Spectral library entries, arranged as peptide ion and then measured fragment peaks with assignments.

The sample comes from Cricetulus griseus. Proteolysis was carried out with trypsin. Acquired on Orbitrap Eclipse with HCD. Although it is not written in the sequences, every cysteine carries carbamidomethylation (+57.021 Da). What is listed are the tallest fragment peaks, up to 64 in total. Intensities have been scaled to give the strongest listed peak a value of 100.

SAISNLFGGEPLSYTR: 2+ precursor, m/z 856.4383
159.0766 | 3.3 b2; 175.1191 | 3.2 y1;
200.1397 | 1.6 int. NL-CO; 201.1237 | 2.7 int. IS;
202.0825 | 5.7 int. SN; 227.1395 | 3.2;
228.1346 | 1.9 int. NL; 254.1505 | 1.7 b3-H2O;
272.1611 | 8.7 b3; 276.1673 | 4.5 y2;
286.1556 | 3.7; 297.1566 | 2.6 int. ISN-H2O;
315.1671 | 10.4 int. ISN; 325.1150 | 1.9;
340.2240 | 1.6; 341.1828 | 3.4 b4-H2O;
342.1417 | 3.6; 359.1935 | 3.9 b4;
410.2047 | 2.0; 417.2144 | 1.9;
428.2149 | 1.7; 428.2515 | 2.0 int. ISNL;
437.2155 | 2.8; 438.1996 | 9.1;
439.2312 | 4.4 y3; 455.2261 | 11.1 b5-H2O;
456.2102 | 7.6 b5-NH3; 462.2358 | 1.8 int. SNLF;
473.2367 | 6.1 b5; 523.2896 | 1.8;
526.2639 | 7.7 y4; 541.3003 | 4.0;
551.2847 | 3.8; 558.3265 | 3.3 a6;
568.3110 | 5.4 b6-H2O; 569.2955 | 8.8 b6-NH3;
585.2695 | 1.9; 586.3214 | 14.8 b6;
602.2949 | 1.8; 603.2798 | 2.8;
620.3090 | 1.9; 688.3688 | 2.1;
716.3646 | 2.9 b7-NH3; 719.3748 | 1.7 y6-NH3;
733.3901 | 2.5 b7; 736.4011 | 42.6 y6;
847.4330 | 2.9 b9; 865.4431 | 6.7 y7;
922.4653 | 19.1 y8; 935.4636 | 1.5;
976.4766 | 1.7 b10; 979.4871 | 86.5 y9;
1040.4126 | 1.6; 1108.5457 | 1.6 y10-H2O;
1126.5558 | 100.0 y10; 1136.5419 | 2.1;
1141.4614 | 2.2; 1232.6337 | 1.6;
1239.6403 | 19.1 y11; 1327.5415 | 2.7;
1353.6832 | 12.5 y12; 1423.6918 | 2.6 y13-NH3;
1426.6105 | 1.5; 1440.7151 | 17.3 y13
Confidence: very high